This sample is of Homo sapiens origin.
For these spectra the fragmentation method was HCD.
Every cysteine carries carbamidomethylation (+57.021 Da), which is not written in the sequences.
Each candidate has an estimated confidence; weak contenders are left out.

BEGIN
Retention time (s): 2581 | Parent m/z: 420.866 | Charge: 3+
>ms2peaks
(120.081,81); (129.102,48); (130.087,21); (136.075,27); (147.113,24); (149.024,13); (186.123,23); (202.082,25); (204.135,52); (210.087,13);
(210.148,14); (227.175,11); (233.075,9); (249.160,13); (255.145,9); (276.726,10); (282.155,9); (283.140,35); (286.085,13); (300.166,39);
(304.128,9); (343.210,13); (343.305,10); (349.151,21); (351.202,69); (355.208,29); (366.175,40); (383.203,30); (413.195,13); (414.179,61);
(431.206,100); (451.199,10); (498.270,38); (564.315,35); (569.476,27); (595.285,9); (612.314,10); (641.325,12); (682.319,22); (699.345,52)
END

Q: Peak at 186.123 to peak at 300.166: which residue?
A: Spacing 114.043 -> asparagine (N), residue mass 114.043.

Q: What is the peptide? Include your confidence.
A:
- KGNMMSNFFGK, probability 99%

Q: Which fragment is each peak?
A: 120.08: immonium F, 129.10: y1-H2O, 130.09: y1-NH3, 147.11: y1, 186.12: b2, 202.08: int SN, 204.14: y2, 282.16: b3-H2O, 283.14: b3-NH3, 300.17: b3, 349.15: int SNF, 351.20: y3, 413.20: b4-H2O, 414.18: b4-NH3, 431.21: b4, 498.27: y4, 595.29: y5-NH3, 612.31: y5, 682.32: y6-NH3, 699.35: y6

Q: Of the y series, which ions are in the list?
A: y1, y2, y3, y4, y5 and y6.